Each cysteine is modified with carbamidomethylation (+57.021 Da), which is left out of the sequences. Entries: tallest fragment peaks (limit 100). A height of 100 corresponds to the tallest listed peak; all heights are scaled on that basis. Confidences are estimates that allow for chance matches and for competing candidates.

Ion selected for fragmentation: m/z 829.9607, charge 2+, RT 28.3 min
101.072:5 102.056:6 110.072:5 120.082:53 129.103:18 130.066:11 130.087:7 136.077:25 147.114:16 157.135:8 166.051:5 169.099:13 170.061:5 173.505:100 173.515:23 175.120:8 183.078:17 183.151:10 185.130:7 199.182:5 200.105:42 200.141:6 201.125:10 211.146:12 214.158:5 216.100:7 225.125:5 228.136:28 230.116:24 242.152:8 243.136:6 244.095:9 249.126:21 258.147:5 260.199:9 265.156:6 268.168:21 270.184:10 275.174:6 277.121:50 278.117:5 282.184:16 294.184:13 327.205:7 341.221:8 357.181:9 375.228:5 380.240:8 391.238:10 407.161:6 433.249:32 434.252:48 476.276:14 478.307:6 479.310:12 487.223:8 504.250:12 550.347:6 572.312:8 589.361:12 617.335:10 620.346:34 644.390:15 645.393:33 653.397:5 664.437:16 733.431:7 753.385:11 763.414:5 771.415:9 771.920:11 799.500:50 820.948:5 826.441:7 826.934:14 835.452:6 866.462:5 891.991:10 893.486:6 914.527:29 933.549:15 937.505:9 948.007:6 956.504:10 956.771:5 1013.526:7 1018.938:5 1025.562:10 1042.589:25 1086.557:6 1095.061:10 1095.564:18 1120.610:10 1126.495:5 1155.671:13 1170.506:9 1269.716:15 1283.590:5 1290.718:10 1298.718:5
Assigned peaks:
- 147.114: y1 +K
- 260.199: y2 +L
- 375.228: y3 +D
- 476.276: y4 +T
- 589.361: y5 +I
- 799.500: y7 +PI
- 914.527: y8 +D
- 1042.589: y9 +Q
- 1155.671: y10 +L
- 1269.716: y11 +N
- 277.121: b2 +FE
- 504.250: b4 +LN
- 617.335: b5 +L
- 129.103: y1-H2O
- 130.087: y1-NH3
- 1025.562: y9-NH3
- 487.223: b4-NH3
- 249.126: a2
- 820.948: parent-H2O++
- 341.221: internal LNL
- 357.181: internal ELN
- 653.397: internal PIITDL
- 101.072: Q immonium
- 102.056: E immonium
- 120.082: F immonium
Proposed sequence: FELNLQDPIITDLK
Confidence: confident
Mods: none; Elemental formula: C76H123N17O24; Matched intensity: 30%; Precursor neutral mass: 1657.907 Da

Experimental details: The sample under study is from Saccharomyces cerevisiae. Conditions of this sample: method: nano C18 LC, Orbitrap Fusion DDA, label-free. Cleavage enzyme: trypsin. The method of fragmentation was HCD.